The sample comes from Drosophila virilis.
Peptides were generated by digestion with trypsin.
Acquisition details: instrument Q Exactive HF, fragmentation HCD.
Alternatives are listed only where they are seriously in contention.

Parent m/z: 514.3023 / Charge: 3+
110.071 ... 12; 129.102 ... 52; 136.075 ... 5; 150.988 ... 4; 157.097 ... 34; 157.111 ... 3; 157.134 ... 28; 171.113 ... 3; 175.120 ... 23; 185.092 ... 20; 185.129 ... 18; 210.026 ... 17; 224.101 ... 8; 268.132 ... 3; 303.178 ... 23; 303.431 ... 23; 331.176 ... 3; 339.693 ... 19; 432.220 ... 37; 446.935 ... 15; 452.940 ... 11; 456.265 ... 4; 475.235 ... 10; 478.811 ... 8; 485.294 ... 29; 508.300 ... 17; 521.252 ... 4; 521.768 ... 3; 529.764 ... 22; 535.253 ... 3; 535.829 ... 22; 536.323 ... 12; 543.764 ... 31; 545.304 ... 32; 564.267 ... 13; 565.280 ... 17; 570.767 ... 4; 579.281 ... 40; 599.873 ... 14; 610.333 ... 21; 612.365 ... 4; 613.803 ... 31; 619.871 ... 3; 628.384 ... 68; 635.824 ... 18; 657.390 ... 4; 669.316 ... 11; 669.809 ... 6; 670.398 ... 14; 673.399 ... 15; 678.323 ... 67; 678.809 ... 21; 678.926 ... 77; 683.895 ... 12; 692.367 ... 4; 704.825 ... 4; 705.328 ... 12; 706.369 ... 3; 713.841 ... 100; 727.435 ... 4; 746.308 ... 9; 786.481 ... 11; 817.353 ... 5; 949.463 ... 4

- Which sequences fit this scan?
  SPTGKNTLLLQGRR [0.99]

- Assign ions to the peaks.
  175.120: y1
535.829: y9++
599.873: y10++
628.384: y11++
452.940: y12+++
727.435: y13++
485.294: y13+++
185.092: b2
683.895: b13++
157.111: y1-H2O
619.871: y11-NH3++
670.398: y12-NH3++
268.132: b3-H2O
669.316: b7-NH3
157.097: a2
508.300: p-H2O+++
Probably mixed in: GLRNQHENHAILKIEGAR/4 at m/z 514.78, with b2 171.113, y3 303.178, y4 432.220, y5 545.304, y6 673.399, y7 786.481, b8 949.463